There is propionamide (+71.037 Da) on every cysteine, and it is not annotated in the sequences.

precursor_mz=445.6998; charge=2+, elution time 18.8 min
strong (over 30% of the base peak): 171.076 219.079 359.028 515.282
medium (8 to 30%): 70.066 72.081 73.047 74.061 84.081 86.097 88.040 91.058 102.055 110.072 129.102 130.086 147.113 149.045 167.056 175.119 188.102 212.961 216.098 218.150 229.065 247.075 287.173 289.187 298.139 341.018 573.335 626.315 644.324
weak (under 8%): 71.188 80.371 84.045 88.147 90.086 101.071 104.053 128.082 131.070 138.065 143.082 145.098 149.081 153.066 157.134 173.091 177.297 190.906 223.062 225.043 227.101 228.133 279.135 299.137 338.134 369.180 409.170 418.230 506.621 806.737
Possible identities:
1) DMEPEAAK (high, 99%)
Monoisotopic mass: 889.3851 Da
Share of listed intensity explained: 44%
Annotated peaks: immonium P = 70.066; immonium E-H2O = 84.045; immonium K-NH3 = 84.081; a1 = 88.040; immonium E = 102.055; immonium M = 104.053; y1-H2O = 129.102; y1-NH3 = 130.086; y1 = 147.113; y2 = 218.150; a2 = 219.079; b2-H2O = 229.065; b2 = 247.075; y3 = 289.187; internal-PEA = 298.139; y4 = 418.230; y5 = 515.282; y6-H2O = 626.315; y6 = 644.324

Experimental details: The origin of the sample is Bos taurus. Sample conditions: strain: German Holstein; material: kidney cortex and medulla; medium: total mixed ration, 15% crude protein. Digest: trypsin. Data were collected on Q Exactive HF.